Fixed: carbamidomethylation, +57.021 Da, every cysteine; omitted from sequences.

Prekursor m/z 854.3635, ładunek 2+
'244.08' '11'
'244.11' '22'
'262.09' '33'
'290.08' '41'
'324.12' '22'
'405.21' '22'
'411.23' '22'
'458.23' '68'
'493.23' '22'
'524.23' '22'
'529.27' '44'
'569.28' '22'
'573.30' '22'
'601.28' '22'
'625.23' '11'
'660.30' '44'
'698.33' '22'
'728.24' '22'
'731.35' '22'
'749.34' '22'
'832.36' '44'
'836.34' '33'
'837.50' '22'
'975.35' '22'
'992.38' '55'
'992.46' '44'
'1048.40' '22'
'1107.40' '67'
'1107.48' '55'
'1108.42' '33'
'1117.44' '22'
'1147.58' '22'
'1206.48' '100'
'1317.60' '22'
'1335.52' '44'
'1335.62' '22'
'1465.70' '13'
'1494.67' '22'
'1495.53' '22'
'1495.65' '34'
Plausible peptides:
  LVCEVDCGDMAPEGR - 99%
Mods: only the fixed ones; Theoretical neutral mass: 1706.7062 Da; Precursor mass error: +3.6 ppm; Backbone bonds with an ion: 8 of 14; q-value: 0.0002; Observed mass: 1706.712 Da; Residues whose order the peaks leave open: L1-C3, G8-D9, P12-R15
Marked peaks: {"y4": 458.23, "y5": 529.27, "y8": 832.36, "y9-NH3": 975.35, "y9": 992.38, "b9": 1048.40, "y10": 1107.40, "y11": 1206.48, "y12": 1335.52}

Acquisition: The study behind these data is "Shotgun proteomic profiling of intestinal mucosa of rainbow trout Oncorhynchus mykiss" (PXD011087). The sample derives from Oncorhynchus mykiss. Sample details: material: posterior intestinal mucosa; treatment: Yersinia ruckeri biotype 1 (CSF007-82) bath exposure; time: 3 days post exposure; extract: FASP tryptic digest. Protease for the digest: trypsin. Data acquired on TripleTOF 5600.